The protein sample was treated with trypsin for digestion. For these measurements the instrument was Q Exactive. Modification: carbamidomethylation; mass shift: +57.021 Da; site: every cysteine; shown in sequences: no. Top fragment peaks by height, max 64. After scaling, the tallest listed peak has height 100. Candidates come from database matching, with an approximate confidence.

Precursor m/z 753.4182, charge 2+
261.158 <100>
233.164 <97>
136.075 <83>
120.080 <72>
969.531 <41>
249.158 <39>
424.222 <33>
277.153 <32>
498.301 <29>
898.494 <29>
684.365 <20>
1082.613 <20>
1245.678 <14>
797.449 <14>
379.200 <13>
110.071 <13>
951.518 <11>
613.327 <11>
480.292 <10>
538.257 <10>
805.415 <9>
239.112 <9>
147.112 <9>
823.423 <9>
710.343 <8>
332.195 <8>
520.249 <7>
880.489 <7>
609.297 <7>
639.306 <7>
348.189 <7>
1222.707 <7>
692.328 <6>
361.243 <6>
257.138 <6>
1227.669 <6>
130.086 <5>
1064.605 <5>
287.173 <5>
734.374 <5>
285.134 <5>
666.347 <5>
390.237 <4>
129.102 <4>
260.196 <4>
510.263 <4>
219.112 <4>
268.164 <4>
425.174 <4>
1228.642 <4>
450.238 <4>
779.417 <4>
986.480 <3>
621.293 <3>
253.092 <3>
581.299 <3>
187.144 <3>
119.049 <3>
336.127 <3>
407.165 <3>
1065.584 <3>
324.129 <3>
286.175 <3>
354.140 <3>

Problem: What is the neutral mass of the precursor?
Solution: Computed: 1504.822 Da. Method: (m/z − 1.00728) × 2.

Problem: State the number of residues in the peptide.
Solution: 13 residues in total.

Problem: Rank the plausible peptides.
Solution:
  FLYLATLADHTIK: 0.99

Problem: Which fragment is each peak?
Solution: b2 (261.16), a2 (233.16), imm. Y (136.08), imm. F (120.08), y9 (969.53), int(LY-28) (249.16), b3 (424.22), int(LY) (277.15), y4 (498.30), y8 (898.49), y6 (684.37), y10 (1082.61), y11 (1245.68), y7 (797.45), imm. H (110.07), y9-18 (951.52), y5 (613.33), y4-18 (480.29), int(HT) (239.11), y1 (147.11), y8-18 (880.49), int(YLA) (348.19), y3 (361.24), y11-18 (1227.67), y1-17 (130.09), y10-18 (1064.61), int(LYL) (390.24), y1-18 (129.10), y2 (260.20), int(LAT-18) (268.16), int(ADHT) (425.17), int(DH) (253.09), int(DHT-18) (336.13), y10-17 (1065.58), int(ADH) (324.13), int(LAT) (286.18), int(DHT) (354.14)

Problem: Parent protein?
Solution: Gamma-glutamylcyclotransferase (NITMOv2_1740, A0A0K2GB37), residues 24 to 36.

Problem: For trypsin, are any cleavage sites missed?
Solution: Count: 0.